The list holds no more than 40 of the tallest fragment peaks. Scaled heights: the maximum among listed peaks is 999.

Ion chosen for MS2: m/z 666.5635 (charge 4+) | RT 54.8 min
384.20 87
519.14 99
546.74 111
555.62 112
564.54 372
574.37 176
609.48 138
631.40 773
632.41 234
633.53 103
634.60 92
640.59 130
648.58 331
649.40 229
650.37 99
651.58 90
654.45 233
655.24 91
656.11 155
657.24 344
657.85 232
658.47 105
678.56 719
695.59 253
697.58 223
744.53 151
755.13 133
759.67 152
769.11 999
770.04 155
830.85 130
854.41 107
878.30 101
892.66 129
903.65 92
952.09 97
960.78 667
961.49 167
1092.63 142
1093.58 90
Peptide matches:
  SIEMHHEEVPEAFPGDNIGWNVR, good, 90%
Modifications: none
Theoretical neutral mass: 2662.2234 Da
Mass error: +0.5 ppm
Intensity explained: 57%
Bonds covered: 7 of 22
Neutral mass: 2662.225 Da
Residues whose order the peaks leave open: S1-V9, P10-A12, P14-D16, W20-R23
Annotation:
mz,ion
574.37,y4
631.40,y5 +G
744.53,y6 +I
1092.63,b9
546.74,b9++
695.59,b12++ +PEA
769.11,b13++ +F
903.65,b16++ +PGD
960.78,b17++ +N
678.56,b18+++ +I
697.58,b19+++ +G
564.54,b15+++ or y10++
632.41,y5 13C
1093.58,b9 13C

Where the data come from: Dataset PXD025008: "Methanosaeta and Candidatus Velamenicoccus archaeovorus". Metaproteomics of a methanogenic limonene-degrading enrichment culture containing Methanosaeta and the Omnitrophica (OP3) epibiont Candidatus Velamenicoccus archaeovorus, to study its predatory metabolism. Two replicate cultures were split by differential centrifugation into three cell fractions (10kS cells, 100S aggregates, 100S cells), each separated by SDS-PAGE into 10 gel slices. Conditions of this sample: run type: fraction series; organism: Methanosaeta and Candidatus Velamenicoccus archaeovorus (enrichment culture); material: cells; medium: methanogenic medium with limonene as carbon source; fraction: gel slice 10. The digesting enzyme was trypsin. The instrument was LTQ Orbitrap Velos, and the fragmentation method was CID. Fragment m/z values are accurate only to about 0.5.